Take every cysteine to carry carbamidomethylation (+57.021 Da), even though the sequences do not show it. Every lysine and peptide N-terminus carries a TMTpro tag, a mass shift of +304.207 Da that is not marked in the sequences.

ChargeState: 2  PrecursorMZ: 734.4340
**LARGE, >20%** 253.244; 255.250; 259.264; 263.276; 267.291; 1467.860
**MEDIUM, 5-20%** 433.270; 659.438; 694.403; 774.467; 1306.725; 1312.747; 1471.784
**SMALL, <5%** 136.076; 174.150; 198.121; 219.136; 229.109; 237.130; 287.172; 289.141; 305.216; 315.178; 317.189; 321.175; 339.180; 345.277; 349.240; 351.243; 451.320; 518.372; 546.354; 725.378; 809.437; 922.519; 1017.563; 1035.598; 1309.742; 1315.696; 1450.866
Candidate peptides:
#1 QIIDQDK, 90%
Mass error: -3.8 ppm
Explained intensity: 26%
Cleavages seen: 5 of 6
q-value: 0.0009
Protein match: Zona occludens protein 1 (Tjp1, A0A9J7JLA0)
Location: 696-702
Precursor neutral mass: 1466.853 Da
Residues whose order the peaks leave open: Q5-D6
Annotation: 305.216 tag ion, 433.270 b1, 451.320 y1, 518.372 a2, 546.354 b2, 659.438 b3, 694.403 y3, 774.467 b4, 809.437 y4, 922.519 y5, 1017.563 b6, 1035.598 y6, 1467.860 prec

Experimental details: In terms of species, the sample is from Cricetulus griseus. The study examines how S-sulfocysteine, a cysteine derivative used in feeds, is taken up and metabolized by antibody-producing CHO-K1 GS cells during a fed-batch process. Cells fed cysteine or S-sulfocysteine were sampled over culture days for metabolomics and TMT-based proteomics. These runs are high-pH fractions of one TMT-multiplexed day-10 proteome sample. Recorded for this sample: run type: fraction series; strain: CHO-K1 GS; material: cells; extract: tryptic peptides, high pH reversed-phase fraction; fraction: fraction 2. Protein cleavage by trypsin. Instrument = timsTOF Pro.